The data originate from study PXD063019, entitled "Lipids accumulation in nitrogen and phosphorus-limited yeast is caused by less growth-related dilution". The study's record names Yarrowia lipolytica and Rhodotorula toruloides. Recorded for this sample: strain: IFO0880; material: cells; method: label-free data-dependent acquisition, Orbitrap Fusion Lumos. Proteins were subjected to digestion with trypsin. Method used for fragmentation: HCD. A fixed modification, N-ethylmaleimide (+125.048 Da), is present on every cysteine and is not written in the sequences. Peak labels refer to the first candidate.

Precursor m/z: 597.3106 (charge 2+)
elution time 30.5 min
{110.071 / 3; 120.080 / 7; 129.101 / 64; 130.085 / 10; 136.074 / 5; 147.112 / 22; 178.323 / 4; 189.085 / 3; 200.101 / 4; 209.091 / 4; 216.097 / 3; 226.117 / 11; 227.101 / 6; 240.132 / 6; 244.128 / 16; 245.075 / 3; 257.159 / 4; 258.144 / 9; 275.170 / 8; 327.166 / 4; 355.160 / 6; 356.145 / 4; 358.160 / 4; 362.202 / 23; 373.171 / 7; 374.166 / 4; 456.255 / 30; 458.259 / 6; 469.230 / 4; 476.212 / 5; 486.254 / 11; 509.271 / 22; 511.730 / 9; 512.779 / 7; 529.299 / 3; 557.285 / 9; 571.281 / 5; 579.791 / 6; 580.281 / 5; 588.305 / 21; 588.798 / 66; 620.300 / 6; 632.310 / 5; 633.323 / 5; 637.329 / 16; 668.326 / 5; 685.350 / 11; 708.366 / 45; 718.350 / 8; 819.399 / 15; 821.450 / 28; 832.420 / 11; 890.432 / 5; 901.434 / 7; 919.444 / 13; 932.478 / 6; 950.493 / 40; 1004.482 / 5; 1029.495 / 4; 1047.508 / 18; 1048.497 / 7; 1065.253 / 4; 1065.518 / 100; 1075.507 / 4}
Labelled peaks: F immonium = 120.080; y1-H2O = 129.101; y1-NH3 = 130.085; y1 = 147.112; internal AQ = 200.101; internal SQ = 216.097; b2-H2O = 226.117; b2-NH3 = 227.101; b2 = 244.128; internal DE = 245.075; y2-H2O = 257.159; y2-NH3 = 258.144; y2 = 275.170; b3-H2O = 355.160; b3-NH3 = 356.145; internal DEL = 358.160; y3 = 362.202; b3 = 373.171; a4 = 458.259; b4-NH3 = 469.230; b4 = 486.254; y4 = 509.271; precursor-H2O++ = 588.305; precursor-NH3++ = 588.798; y5-NH3 = 620.300; y5 = 637.329; b6-NH3 = 668.326; b6 = 685.350; y6 = 708.366; y7 = 821.450; b7 = 832.420; b8-H2O = 901.434; b8 = 919.444; y8-H2O = 932.478; y8 = 950.493; b9-H2O = 1029.495; b9 = 1047.508; y9-NH3 = 1048.497; y9 = 1065.518
Candidates: {"KDELAQFSQK": "confident, 99%"}
Mods: none
Theoretical neutral mass: 1192.6088 Da
Intensity explained: 80%
Bond coverage: 9 of 9
Neutral mass: 1192.607 Da